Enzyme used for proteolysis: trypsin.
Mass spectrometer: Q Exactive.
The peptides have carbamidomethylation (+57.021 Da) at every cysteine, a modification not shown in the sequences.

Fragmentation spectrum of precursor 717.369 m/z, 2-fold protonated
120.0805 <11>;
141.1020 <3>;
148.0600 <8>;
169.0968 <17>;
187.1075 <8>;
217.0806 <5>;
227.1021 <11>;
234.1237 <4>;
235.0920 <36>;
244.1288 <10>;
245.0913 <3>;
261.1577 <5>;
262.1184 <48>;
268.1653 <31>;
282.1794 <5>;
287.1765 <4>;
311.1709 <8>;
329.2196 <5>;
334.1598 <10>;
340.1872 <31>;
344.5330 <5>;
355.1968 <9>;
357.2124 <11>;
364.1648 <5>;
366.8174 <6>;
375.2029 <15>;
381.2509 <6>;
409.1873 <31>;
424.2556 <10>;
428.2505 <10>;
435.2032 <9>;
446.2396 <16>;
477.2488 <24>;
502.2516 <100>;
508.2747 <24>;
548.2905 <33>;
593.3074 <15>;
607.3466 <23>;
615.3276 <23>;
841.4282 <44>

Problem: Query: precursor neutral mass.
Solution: From (m/z − 1.00728) × 2 we get 1432.723 Da.

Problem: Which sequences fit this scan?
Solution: FNFLAPELPAVSE
Confidence in the match: 99%

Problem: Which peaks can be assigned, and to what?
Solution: imm F (120.0805) | internal AP-28 (141.1020) | y1 (148.0600) | internal AP (169.0968) | internal VS (187.1075) | y2-18 (217.0806) | internal PE (227.1021) | a2 (234.1237) | y2 (235.0920) | b2-17 (245.0913) | internal FL (261.1577) | b2 (262.1184) | internal PAV (268.1653) | internal LAP (282.1794) | y3 (334.1598) | internal PEL (340.1872) | internal PAVS (355.1968) | internal NFL (375.2029) | internal LPAV (381.2509) | b3 (409.1873) | internal NFLA (446.2396) | y5 (502.2516) | internal PELPA (508.2747) | b5 (593.3074) | internal PELPAV (607.3466) | y6 (615.3276) | y8 (841.4282)

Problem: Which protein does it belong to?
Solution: Trifunctional enzyme subunit beta, mitochondrial (HADHB, P55084), residues 204 to 216.

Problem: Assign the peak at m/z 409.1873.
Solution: The peak at m/z 409.1873 belongs to b3, i.e. the first 3 residues (FNF), charge 1+.